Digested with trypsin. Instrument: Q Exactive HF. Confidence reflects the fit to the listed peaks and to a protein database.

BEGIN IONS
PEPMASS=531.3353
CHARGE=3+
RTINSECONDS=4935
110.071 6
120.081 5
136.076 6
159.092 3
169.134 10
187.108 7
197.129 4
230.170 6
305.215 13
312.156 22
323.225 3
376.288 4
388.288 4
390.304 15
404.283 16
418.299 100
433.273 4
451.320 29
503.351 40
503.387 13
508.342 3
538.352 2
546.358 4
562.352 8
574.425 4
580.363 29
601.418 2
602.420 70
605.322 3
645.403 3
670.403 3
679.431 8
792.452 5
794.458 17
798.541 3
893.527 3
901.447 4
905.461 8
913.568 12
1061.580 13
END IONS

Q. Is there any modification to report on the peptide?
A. Yes, record a TMTpro tag on the N-terminus and a TMTpro tag on K9.

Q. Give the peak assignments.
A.
451.320 → y1 +K[TMTpro]
580.363 → y2 +E
679.431 → y3 +V
794.458 → y4 +D
893.527 → y5 +V
404.283 → b1 +[TMTpro]-V
503.351 → b2 +V
602.420 → b3 +V
798.541 → b5 +PV
913.568 → b6 +D
562.352 → y2-H2O
376.288 → a1
574.425 → a3
169.134 → internal VP-CO
197.129 → internal VP
312.156 → internal PVD
305.215 → intact tag

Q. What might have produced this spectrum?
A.
- [TMTpro]-VVVPVDVEK[TMTpro] (confidence 0.99)

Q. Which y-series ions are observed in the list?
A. y1, y2, y3, y4 and y5.

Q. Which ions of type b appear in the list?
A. b1, b2, b3, b5 and b6.

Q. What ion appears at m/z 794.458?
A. The peak at m/z 794.458 comes from y4, that is, the last 4 residues (DVEK), charge 1+.